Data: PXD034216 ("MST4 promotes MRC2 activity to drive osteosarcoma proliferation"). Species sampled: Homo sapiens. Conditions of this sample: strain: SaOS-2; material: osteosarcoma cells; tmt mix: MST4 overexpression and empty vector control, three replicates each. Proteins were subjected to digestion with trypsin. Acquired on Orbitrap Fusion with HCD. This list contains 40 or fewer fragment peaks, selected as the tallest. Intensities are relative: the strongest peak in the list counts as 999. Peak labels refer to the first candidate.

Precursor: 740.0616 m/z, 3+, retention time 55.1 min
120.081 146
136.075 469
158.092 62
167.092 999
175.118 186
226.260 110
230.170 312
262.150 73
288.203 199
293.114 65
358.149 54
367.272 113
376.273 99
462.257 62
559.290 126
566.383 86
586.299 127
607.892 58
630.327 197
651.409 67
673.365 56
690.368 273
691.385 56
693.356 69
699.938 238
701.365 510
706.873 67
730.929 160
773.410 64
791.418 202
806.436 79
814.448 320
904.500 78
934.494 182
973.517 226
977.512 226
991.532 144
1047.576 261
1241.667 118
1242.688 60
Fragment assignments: y1 (175.12); y2 (288.20); y5 (693.36); y6 (806.44); y7 (934.49); y8 (1047.58); y9 (1241.67); b3 (559.29); b4 (630.33); b5 (701.37); b6 (814.45); b7 (977.51); b8^2 (586.30); b10^2 (706.87); y1-NH3 (158.09); a5 (673.37); internal YH[Carbamidomethyl] (358.15); F immonium (120.08); Y immonium (136.08); tag ion (230.17)
Best candidate: [TMT6plex]-EAEAAIYH[Carbamidomethyl]LQLFEELR
Reliability: 90%
Molecular formula: C98[13C]4H157N24[15N]O30
Calculated mass: 2217.1633 Da
Intensity explained: 54%
Bond coverage: 11 of 15
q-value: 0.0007
Protein's organism: Homo sapiens
Measured neutral mass: 2217.163 Da
Order taken from the database: E1-E3, F12-E14